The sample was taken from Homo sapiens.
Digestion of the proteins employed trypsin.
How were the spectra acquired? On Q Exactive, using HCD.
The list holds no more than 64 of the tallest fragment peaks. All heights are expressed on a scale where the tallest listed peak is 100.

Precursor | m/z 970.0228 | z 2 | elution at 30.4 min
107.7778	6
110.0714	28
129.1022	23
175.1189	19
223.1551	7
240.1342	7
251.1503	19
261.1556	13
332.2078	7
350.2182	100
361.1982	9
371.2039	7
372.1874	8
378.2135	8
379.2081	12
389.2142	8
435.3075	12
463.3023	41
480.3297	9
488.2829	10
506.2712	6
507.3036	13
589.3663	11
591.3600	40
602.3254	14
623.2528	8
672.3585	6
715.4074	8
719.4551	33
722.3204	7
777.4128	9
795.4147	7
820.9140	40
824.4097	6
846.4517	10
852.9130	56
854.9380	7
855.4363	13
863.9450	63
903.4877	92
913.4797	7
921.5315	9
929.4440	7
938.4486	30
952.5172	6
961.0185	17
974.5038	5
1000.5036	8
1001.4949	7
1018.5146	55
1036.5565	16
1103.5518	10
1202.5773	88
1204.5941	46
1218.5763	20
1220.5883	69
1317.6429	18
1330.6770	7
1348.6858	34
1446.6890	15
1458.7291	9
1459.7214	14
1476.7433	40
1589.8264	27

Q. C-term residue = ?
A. That is arginine (R).

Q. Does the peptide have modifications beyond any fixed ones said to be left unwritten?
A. Yes. Reportable: oxidation on W7.

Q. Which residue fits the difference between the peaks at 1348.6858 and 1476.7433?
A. A difference of 128.0575 is observed; it matches glutamine (Q), residue mass 128.0586.

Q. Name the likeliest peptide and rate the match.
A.
- LVHLQKW[+15.9949]DGQETTLVR (prob. 0.90)

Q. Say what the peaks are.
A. b3 (350.2182), y8 (903.4877), y10-H2O (1202.5773), y10 (1220.5883), y14(2+) (863.9450), y9 (1018.5146), b4 (463.3023), b5 (591.3600), y12 (1476.7433), y11 (1348.6858), b6 (719.4551), imm. H (110.0714), y13 (1589.8264), int HL (251.1503), y1 (175.1189), prec-H2O(2+) (961.0185), b8 (1036.5565), y12-NH3 (1459.7214), int HLQK (507.3036), y14-NH3(2+) (855.4363), int HLQ (379.2081), a4 (435.3075), y5 (589.3663), y12-H2O (1458.7291), b7 (921.5315), y9-H2O (1000.5036), b3-H2O (332.2078), y14-H2O(2+) (854.9380), y9-NH3 (1001.4949), int HL-CO (223.1551), y11-H2O (1330.6770), y13(2+) (795.4147), y15(2+) (913.4797)

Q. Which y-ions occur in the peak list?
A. y1, y5, y8, y9, y10, y11, y12, y13, y14 and y15.

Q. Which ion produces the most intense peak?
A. The peak at m/z 350.2182 is b3: the first 3 residues (LVH), charge 1+.

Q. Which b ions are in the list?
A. b3, b4, b5, b6, b7 and b8.